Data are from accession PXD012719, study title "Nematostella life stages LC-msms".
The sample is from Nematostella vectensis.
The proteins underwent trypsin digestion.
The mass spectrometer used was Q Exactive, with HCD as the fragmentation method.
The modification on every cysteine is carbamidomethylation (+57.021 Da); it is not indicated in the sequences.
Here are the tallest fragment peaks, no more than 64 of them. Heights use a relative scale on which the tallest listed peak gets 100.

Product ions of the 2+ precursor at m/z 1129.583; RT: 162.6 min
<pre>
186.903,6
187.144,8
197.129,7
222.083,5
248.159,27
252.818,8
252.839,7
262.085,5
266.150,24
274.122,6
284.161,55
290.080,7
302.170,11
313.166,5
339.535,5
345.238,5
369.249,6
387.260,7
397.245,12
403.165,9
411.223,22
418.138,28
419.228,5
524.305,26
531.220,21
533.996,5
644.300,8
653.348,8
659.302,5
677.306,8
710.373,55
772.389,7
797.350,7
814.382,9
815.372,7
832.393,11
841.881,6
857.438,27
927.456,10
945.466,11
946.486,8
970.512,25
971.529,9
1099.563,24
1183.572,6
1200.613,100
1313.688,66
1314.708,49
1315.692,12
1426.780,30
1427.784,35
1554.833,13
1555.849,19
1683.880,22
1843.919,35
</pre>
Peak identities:
mz,ion
248.159,y2
411.223,y3
524.305,y4
653.348,y5
710.373,y6
857.438,y7
970.512,y8
1099.563,y9
1200.613,y10
1313.688,y11
1426.780,y12
1554.833,y13
1683.880,y14
1843.919,y15
302.170,b3
832.393,b7
945.466,b8
1183.572,y10-17
284.161,b3-18
397.245,b4-18
814.382,b7-18
927.456,b8-18
262.085,int. CE-28
274.122,int. IC
290.080,int. CE
403.165,int. ICE
418.138,int. CEQ
531.220,int. ICEQ
1427.784,y12 isotope
1555.849,y13 isotope
Interpretation: LSTICEQLITELFGELYTK (prob. 0.99)
Mods: only the fixed ones; Molecular formula: C102H164N22O33S; Cleavages seen: 15 of 18; Source protein: G-protein coupled receptors family 1 profile domain-containing protein (NEMVEDRAFT_v1g221088, A7T1W3); Protein positions: 656-674; Measured neutral mass: 2257.151 Da